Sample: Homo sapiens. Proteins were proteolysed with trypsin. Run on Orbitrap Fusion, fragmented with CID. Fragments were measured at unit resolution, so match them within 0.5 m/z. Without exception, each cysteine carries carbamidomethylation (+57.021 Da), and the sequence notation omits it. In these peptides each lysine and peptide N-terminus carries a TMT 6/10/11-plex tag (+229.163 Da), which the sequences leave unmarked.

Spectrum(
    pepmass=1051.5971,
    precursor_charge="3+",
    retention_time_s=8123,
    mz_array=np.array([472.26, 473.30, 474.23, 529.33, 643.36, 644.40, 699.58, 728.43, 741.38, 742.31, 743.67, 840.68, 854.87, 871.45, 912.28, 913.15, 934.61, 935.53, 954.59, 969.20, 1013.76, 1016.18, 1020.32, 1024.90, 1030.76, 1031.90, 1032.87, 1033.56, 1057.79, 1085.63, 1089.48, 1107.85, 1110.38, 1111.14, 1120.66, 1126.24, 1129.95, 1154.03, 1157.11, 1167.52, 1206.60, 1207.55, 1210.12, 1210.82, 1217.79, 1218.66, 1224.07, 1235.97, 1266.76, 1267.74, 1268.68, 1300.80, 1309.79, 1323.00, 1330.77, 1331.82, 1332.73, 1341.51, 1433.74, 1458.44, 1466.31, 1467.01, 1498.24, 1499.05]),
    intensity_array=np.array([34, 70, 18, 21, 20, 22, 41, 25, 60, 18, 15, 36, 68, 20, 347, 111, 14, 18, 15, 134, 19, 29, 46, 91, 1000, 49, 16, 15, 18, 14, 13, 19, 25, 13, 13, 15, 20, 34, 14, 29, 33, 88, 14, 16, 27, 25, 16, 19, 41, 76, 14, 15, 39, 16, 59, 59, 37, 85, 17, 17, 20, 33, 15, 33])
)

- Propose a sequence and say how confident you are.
  LEGPDVSLKGPGVDLPSVNLSM(+15.99)PK
Confidence in the match: 0.99

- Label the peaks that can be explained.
  472.26 b2+, 473.30 y2+, 474.23 y2+ M+1, 529.33 b3+, 741.38 b5+, 742.31 b5+ M+1, 912.28 b14++, 1110.38 b18++, 1206.60 y19++, 1217.79 y9+, 1218.66 y9+ M+1, 1330.77 y10+, 1331.82 b22-H2O++, 1341.51 y22++

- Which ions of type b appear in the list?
  b2, b3, b5, b14 and b18.

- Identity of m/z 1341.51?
  That peak, m/z 1341.51, is y22++: the last 22 residues (GPDVSLKGPGVDLPSVNLSMPK), charge 2+.